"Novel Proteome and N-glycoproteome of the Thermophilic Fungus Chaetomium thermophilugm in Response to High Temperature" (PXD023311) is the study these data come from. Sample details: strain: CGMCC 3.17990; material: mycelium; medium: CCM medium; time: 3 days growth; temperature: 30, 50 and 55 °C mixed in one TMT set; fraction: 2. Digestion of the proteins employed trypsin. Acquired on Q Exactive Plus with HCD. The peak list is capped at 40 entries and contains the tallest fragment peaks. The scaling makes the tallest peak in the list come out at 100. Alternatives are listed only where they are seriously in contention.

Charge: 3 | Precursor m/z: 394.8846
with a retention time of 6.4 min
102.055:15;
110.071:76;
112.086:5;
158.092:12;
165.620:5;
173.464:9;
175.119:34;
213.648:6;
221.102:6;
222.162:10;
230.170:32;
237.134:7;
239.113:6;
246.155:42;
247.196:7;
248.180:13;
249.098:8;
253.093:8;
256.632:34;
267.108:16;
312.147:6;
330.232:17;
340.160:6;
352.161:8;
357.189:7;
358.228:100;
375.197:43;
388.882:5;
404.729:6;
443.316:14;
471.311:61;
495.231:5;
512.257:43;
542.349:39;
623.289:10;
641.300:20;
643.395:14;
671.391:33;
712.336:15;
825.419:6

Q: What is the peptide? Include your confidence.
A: (+229.16)-QIAEHEAR
P(correct): 99%

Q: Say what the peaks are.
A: 102.055: imm(E) | 110.071: imm(H) | 112.086: imm(R-NH3) | 158.092: y1-NH3+ | 175.119: y1+ | 230.170: whole tag | 239.113: internal EH-CO | 246.155: y2+ | 249.098: internal EH-H2O | 256.632: y4++ | 267.108: internal EH | 312.147: y5-H2O++ | 330.232: a1+ | 357.189: y3-H2O+ | 358.228: b1+ | 375.197: y3+ | 388.882: p-H2O+++ | 404.729: b5++ | 443.316: a2+ | 471.311: b2+ | 495.231: y4-NH3+ | 512.257: y4+ | 542.349: b3+ | 623.289: y5-H2O+ | 641.300: y5+ | 643.395: a4+ | 671.391: b4+ | 712.336: y6+ | 825.419: y7+

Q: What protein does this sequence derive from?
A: Ribosome quality control complex subunit 2 (CTHT_0014010, G0S1L3, Chaetomium thermophilum), residues 941 to 948.

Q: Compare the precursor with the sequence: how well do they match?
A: Theoretical m/z = 394.8858, thus error = -3.0 ppm.

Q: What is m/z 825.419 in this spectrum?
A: Ion y7+ is the peak at m/z 825.419: the last 7 residues (IAEHEAR), charge 1+.